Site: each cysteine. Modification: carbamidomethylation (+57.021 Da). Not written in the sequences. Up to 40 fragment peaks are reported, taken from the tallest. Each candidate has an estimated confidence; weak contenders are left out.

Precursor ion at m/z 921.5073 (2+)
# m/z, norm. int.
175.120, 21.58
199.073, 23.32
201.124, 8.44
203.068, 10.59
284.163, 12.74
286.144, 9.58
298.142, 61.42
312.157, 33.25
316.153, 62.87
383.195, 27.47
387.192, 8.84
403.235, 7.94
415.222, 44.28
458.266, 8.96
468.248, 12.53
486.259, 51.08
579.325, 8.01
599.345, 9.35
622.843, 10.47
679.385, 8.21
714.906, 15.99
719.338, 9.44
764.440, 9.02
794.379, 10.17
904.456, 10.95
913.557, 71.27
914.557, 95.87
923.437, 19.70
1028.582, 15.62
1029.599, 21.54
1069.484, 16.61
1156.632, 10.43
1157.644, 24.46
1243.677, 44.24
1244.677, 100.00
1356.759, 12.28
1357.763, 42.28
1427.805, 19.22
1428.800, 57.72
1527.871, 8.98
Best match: DSLVAISQDPATKIVER
Match probability: 99%
Not ruled out: -
Modified residues: none; Theoretical neutral mass: 1840.9894 Da; Measured neutral mass: 1841.000 Da
Peak identities: y1 (175.12), SL internal (201.12), b2 (203.07), b3-H2O (298.14), b3 (316.15), y3 (403.24), b4 (415.22), a5 (458.27), b5-H2O (468.25), b5 (486.26), b6 (599.35), y8 (913.56), y9 (1028.58), y10 (1156.63), y11 (1243.68), y12 (1356.76), y13 (1427.81)

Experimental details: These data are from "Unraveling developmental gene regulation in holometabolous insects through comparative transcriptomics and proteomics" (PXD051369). Taxonomy: Bombyx mori. Conditions of this sample: material: whole animal; time: egg, freshly laid (white); stage: egg. Proteolytic enzyme: trypsin. Instrument and fragmentation method: Orbitrap Exploris 480, HCD.